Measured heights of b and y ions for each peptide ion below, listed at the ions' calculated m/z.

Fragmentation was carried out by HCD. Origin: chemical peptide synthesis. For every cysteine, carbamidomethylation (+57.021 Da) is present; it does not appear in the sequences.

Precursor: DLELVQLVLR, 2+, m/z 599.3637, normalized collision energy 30
175.1190 13 y1
229.1183 61 b2
288.2030 19 y2
358.1609 73 b3
364.2449 3 y6++
387.2714 20 y3
471.2449 31 b4
500.3555 26 y4
570.3134 9 b5
628.4141 91 y5
727.4825 100 y6
840.5665 73 y7
969.6091 60 y8

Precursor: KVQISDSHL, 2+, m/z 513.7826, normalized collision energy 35
132.1019 6 y1
228.1707 35 b2
269.1608 100 y2
356.1928 77 y3
356.2292 13 b3
448.2352 29 b8++
469.3133 10 b4
471.2198 16 y4
558.2518 58 y5
671.3359 45 y6
758.4043 26 b7
799.3945 35 y7
895.4632 3 b8
898.4629 32 y8

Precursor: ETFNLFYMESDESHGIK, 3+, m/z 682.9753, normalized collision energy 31
147.1128 21 y1
231.0975 15 b2
260.1969 6 y2
317.2183 23 y3
393.1931 2 y7++
436.7090 17 y8++
454.2773 22 y4
501.2303 13 y9++
541.3093 25 y5
566.7506 40 y10++
605.2930 12 b5
648.2823 56 y11++
670.3519 28 y6
721.8165 45 y12++
752.3614 3 b6
778.3585 18 y13++
785.3788 27 y7
835.3799 8 y14++
872.4108 97 y8
1001.4534 100 y9
1132.4939 83 y10
1295.5573 46 y11
1442.6256 10 y12

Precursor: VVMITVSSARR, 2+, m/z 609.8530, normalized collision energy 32
175.1190 91 y1
199.1441 100 b2
330.1846 68 b3
388.7223 8 y7++
443.2686 8 b4
445.2643 23 y8++
489.2892 9 y4
510.7846 91 y9++
544.3163 5 b5
560.3188 39 y10++
576.3212 30 y5
675.3896 24 y6
776.4373 57 y7
889.5214 17 y8
1020.5619 24 y9
1044.5870 29 b10

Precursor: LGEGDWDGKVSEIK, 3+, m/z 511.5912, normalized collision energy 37
147.1128 91 y1
171.1128 58 b2
260.1969 100 y2
300.1554 2 b3
380.7318 14 y7++
389.2395 5 y3
438.2453 10 y8++
476.2715 61 y4
531.2849 38 y9++
575.3399 49 y5
588.7984 14 y10++
617.3091 54 y11++
681.8304 13 y12++
703.4349 11 y6
710.3412 51 y13++
760.4564 82 y7
875.4833 89 y8
1061.5626 31 y9
1176.5895 8 y10
1233.6110 22 y11

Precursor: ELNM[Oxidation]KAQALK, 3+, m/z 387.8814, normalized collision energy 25
147.1128 31 y1
230.1499 2 y4++
243.1339 3 b2
260.1969 12 y2
265.6685 2 y5++
329.7159 23 y6++
331.2340 30 y3
403.2336 46 y7++
459.2926 24 y4
460.2551 100 y8++
516.7972 9 y9++
530.3297 28 y5
658.4246 15 y6
805.4600 1 y7

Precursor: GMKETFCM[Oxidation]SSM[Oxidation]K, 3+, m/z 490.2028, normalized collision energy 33
147.1128 47 y1
189.0692 15 b2
294.1482 24 y2
347.6651 4 b6++
381.1802 41 y3
388.1428 36 y6++
427.6804 6 b7++
446.2068 23 b4
461.6770 6 y7++
468.2122 100 y4
547.2545 72 b5
615.2477 73 y5
640.7696 28 y10++
694.3229 47 b6
706.2899 5 y11++
775.2783 46 y6
854.3535 9 b7
922.3467 5 y7
1088.4209 7 b9
1152.4370 5 y9

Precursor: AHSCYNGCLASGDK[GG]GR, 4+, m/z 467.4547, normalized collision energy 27
175.1190 7 y1
209.1033 23 b2
232.1404 23 y2
237.6428 6 y3++
295.1562 12 y4++
310.1183 3 b5++
323.6670 17 y5++
359.8417 2 y9+++
367.1398 6 b6++
367.1830 67 y6++
395.6505 60 b7++
402.7016 61 y7++
456.1660 62 b4
459.2436 35 y8++
474.2783 29 y3
539.2589 13 y9++
567.7697 21 y10++
589.3052 19 y4
599.2581 3 y15+++
619.2293 36 b5
624.7911 6 y11++
646.3267 57 y5
733.3588 100 y6
790.2937 28 b7
804.3959 62 y7
917.4799 17 y8
950.3243 8 b8